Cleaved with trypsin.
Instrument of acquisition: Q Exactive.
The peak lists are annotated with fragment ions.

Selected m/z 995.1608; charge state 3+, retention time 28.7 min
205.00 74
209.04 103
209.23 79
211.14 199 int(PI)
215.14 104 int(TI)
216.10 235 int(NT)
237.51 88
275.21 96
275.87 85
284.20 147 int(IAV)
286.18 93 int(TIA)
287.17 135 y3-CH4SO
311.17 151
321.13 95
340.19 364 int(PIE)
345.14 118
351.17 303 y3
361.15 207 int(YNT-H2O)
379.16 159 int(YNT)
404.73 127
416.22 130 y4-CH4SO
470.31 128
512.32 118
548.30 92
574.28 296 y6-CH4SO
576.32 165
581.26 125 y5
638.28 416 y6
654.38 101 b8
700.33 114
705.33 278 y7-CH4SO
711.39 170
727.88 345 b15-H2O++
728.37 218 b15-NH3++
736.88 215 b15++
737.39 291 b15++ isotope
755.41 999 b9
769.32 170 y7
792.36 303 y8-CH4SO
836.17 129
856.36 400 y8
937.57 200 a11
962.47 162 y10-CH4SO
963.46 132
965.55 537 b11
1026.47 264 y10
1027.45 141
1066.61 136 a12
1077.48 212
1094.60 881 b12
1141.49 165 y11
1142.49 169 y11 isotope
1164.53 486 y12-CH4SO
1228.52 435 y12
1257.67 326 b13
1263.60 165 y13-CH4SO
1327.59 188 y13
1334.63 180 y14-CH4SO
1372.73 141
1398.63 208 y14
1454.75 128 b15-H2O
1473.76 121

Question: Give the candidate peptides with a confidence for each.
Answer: AGIRAAGGTPIEYNTIAVSDGISMGTEGM(ox)K, 99%

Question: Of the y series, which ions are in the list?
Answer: y3, y5, y6, y7, y8, y10, y11, y12, y13 and y14.

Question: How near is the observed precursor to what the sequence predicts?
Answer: The error is +6.0 ppm relative to the theoretical m/z of 995.1548.

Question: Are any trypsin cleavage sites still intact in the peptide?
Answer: 1 altogether: after R4.

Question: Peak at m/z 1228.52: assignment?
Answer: The peak at m/z 1228.52 is y12: the last 12 residues (SDGISMGTEGMK), charge 1+.